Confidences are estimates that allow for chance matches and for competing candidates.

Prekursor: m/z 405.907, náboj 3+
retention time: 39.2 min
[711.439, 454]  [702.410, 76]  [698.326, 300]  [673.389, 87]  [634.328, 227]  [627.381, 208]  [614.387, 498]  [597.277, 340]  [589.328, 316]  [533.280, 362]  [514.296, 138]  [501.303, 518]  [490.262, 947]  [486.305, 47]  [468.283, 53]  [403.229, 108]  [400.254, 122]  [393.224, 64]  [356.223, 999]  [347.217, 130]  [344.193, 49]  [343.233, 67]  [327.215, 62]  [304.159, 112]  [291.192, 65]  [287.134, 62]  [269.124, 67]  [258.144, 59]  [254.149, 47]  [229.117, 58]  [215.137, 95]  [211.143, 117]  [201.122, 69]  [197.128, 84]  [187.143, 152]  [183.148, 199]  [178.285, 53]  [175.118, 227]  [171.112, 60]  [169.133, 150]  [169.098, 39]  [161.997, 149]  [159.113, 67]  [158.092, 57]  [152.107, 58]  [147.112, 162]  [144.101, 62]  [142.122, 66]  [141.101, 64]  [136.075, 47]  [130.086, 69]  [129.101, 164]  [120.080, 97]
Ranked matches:
1. LGTK[+114.0429]IVSVER - 99%
Modifications: a diglycine remnant of ubiquitin on K4 | Calculated mass: 1214.6983 Da | Explained intensity: 27% | From protein: Caveolae-associated protein 2 (Cavin2, Q63918) | Residues: 258-267 | Observed mass: 1214.699 Da
Matched peaks:
[711.439, 454] [?]  [702.410, 76] [y6+]  [698.326, 300] [?]  [673.389, 87] [?]  [634.328, 227] [?]  [627.381, 208] [b5+]  [614.387, 498] [?]  [597.277, 340] [?]  [589.328, 316] [y5+]  [533.280, 362] [?]  [514.296, 138] [b4+]  [501.303, 518] [?]  [490.262, 947] [y4+]  [486.305, 47] [a4+]  [468.283, 53] [?]  [403.229, 108] [y3+]  [400.254, 122] [?]  [393.224, 64] [?]  [356.223, 999] [?]  [347.217, 130] [?]  [344.193, 49] [?]  [343.233, 67] [?]  [327.215, 62] [?]  [304.159, 112] [y2+]  [291.192, 65] [?]  [287.134, 62] [y2-NH3+]  [269.124, 67] [?]  [258.144, 59] [?]  [254.149, 47] [b3-H2O+]  [229.117, 58] [?]  [215.137, 95] [?]  [211.143, 117] [?]  [201.122, 69] [?]  [197.128, 84] [?]  [187.143, 152] [?]  [183.148, 199] [?]  [178.285, 53] [?]  [175.118, 227] [y1+]  [171.112, 60] [b2+]  [169.133, 150] [?]  [169.098, 39] [?]  [161.997, 149] [?]  [159.113, 67] [?]  [158.092, 57] [y1-NH3+]  [152.107, 58] [?]  [147.112, 162] [?]  [144.101, 62] [?]  [142.122, 66] [?]  [141.101, 64] [?]  [136.075, 47] [?]  [130.086, 69] [?]  [129.101, 164] [?]  [120.080, 97] [?]

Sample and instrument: Taxonomy: Mus musculus. Sample conditions: material: tibialis anterior muscle (pooled); extract: diGly (K-ε-GG) ubiquitin remnant peptide enrichment. Protein digestion was performed with trypsin. Spectra were recorded on Orbitrap Fusion Lumos using HCD fragmentation.